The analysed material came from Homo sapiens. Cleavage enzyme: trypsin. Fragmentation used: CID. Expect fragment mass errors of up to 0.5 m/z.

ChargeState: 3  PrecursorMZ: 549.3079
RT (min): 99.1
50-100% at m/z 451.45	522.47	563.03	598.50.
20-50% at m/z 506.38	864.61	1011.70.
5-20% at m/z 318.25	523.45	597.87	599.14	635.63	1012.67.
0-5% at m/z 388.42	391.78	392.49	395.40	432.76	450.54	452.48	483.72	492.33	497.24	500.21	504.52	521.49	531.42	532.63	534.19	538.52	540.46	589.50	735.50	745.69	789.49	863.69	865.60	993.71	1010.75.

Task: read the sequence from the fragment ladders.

Taking the precursor at m/z 549.3079 with its charge of 3+, we get a neutral mass of 1644.902 Da.

Stepping through the y ions from the C-terminus, beginning from water plus a proton (19.018):
y1 451.45: +432.43 = K(+304.21)
y2 522.47: +71.02 = A
y3 635.63: +113.16 = L/I
MH+ minus the last y ion: 1010.28 = residues not identified by this step

The b series is read from the N-terminus and starts from a proton (1.007):
b ion 735.50: +734.49 = residues not identified by this step
b ion 864.61: +129.11 = E
b ion 1011.70: +147.09 = F
What is left from the last b ion to MH+ less water: 616.20 = residues not identified by this step

Putting the steps together: [gap 734.49]EFLAK(tmtpro). This is not a full sequence. Mass does not tell L from I, so L stands for either.

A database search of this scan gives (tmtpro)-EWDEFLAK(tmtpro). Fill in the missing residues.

Gap 734.49 -> (tmtpro)-EWD (734.356)
The peptide's calculated mass is 1644.901 Da.

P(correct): 0.99
Fragment ions: 598.50 b7^2; 563.03 b6^2; 522.47 y2; 451.45 y1; 506.38 b5^2; 1011.70 b5; 864.61 b4; 635.63 y3; 523.45 y2+i; 1012.67 b5+i; 452.48 y1+i; 504.52 y2-18; 865.60 b4+i; 391.78 y4^2; 735.50 b3